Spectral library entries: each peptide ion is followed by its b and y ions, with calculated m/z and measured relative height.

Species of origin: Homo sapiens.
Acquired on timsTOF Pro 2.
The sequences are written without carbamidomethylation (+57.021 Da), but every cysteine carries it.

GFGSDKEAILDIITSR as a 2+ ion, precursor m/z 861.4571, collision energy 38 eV
262.119	40	b3
363.199	52	y3
464.178	39	b5
476.283	44	y4
589.367	45	y5
704.394	100	y6
721.315	49	b7
792.352	45	b8
817.478	29	y7
905.436	38	b9
930.562	47	y8
1001.599	71	y9
1018.520	57	b10
1130.642	53	y10
1133.547	8	b11
1258.737	41	y11

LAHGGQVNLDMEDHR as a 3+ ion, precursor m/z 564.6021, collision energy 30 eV
278.627	7	y4^2+
282.648	12	b6^2+
312.178	15	y2
322.187	23	b3
344.148	16	y5^2+
379.209	7	b4
389.204	13	b8^2+
401.661	2	y6^2+
427.205	38	y3
436.230	15	b5
445.746	14	b9^2+
458.203	14	y7^2+
503.259	11	b10^2+
515.225	8	y8^2+
556.247	34	y4
564.289	64	b6
564.759	17	y9^2+
633.301	4	b12^2+
663.357	30	b7
685.810	16	y12^2+
687.288	57	y5
754.339	9	y13^2+
759.344	9	b14^2+
777.400	41	b8
789.858	10	y14^2+
802.315	100	y6
890.484	4	b9
915.399	16	y7
1005.511	13	b10
1029.442	37	y8
1128.510	4	y9
1136.552	8	b11
1313.590	3	y11
1370.612	2	y12

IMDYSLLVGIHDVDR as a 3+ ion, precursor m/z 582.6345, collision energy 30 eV
245.132	35	b2
360.159	39	b3
389.214	29	y3
406.206	32	y7^2+
455.741	43	y8^2+
504.241	65	y4
512.283	58	y9^2+
523.222	33	b4
568.825	49	y10^2+
610.254	6	b5
612.341	78	y11^2+
641.300	58	y5
693.872	53	y12^2+
723.338	34	b6
751.386	58	y13^2+
754.384	46	y6
811.406	100	y7
816.906	43	y14^2+
836.422	32	b7
910.474	68	y8
935.491	24	b8
992.512	6	b9
1023.558	28	y9
1136.642	6	y10
1223.674	25	y11

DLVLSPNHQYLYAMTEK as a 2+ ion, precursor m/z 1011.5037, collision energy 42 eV
328.187	100	b3
377.203	32	y3
441.271	90	b4
508.244	90	y4
528.303	40	b5
579.281	97	y5
742.344	51	y6
855.428	35	y7

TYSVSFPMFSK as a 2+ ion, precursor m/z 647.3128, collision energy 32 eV
265.118	41	b2
352.150	31	b3
381.213	36	y3
451.219	35	b4
609.307	97	y5
685.319	35	b6
756.375	50	y6
782.372	39	b7
843.407	97	y7
942.475	8	y8
1029.507	100	y9

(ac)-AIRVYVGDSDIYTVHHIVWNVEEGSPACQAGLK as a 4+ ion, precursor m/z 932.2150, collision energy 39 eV
260.197	100	y2
516.314	42	y5
673.324	95	y13^2+
916.489	77	b8
931.467	74	y9
991.510	56	b17^2+

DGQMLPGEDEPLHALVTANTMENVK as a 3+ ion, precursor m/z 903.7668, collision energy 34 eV
301.114	48	b3
432.155	58	b4
489.267	21	y4
545.239	97	b5
642.292	15	b6
745.833	27	b14^2+
802.375	24	b15^2+
819.438	35	y15^2+
835.398	28	y7
851.909	23	b16^2+
883.959	22	y16^2+
906.435	20	y8
941.472	12	y17^2+
1007.483	10	y9
1034.504	31	y19^2+
1072.425	5	b10
1083.031	100	y20^2+
1106.551	32	y10
1139.573	29	y21^2+
1205.093	32	y22^2+
1282.562	21	b12
1290.672	17	y12

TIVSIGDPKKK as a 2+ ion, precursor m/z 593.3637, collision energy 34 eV
215.139	58	b2
314.207	33	b3
401.239	5	b4
500.355	36	y4
615.382	57	y5
672.404	43	y6
686.372	17	b7
785.488	11	y7
872.520	100	y8
971.588	35	y9
1084.672	27	y10

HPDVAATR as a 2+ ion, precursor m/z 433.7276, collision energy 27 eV
235.119	7	b2
276.167	3	y2
347.204	3	y3
350.146	2	b3
418.241	10	y4
449.214	3	b4
517.309	22	y5
520.251	6	b5
591.289	3	b6
632.336	23	y6
692.336	3	b7
729.389	100	y7

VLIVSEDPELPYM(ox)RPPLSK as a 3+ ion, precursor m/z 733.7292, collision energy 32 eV
213.160	44	b2
326.244	49	b3
552.797	63	y9^2+
609.339	57	y10^2+
722.387	35	y12^2+
756.414	23	b7
844.422	71	y14^2+
878.453	66	b15^2+
887.938	100	y15^2+
937.472	78	y16^2+
994.014	56	y17^2+
1050.556	41	y18^2+
1104.587	63	y9

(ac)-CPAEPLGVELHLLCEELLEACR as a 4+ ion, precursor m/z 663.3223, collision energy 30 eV
590.260	34	y9^2+
623.300	50	b11^2+
648.313	50	y5
736.384	56	b13^2+
761.397	100	y6
945.442	62	b16^2+

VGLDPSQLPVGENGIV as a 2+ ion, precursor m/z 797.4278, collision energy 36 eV
270.181	39	b3
385.208	21	b4
531.277	11	y5
588.299	23	y6
687.367	25	y7
697.352	20	b7
784.420	70	y8
810.436	100	b8
897.504	20	y9
907.488	18	b9
1006.557	42	b10
1025.563	20	y10
1063.578	20	b11
1192.621	13	b12
1209.647	4	y12
1363.685	4	b14
1476.769	9	b15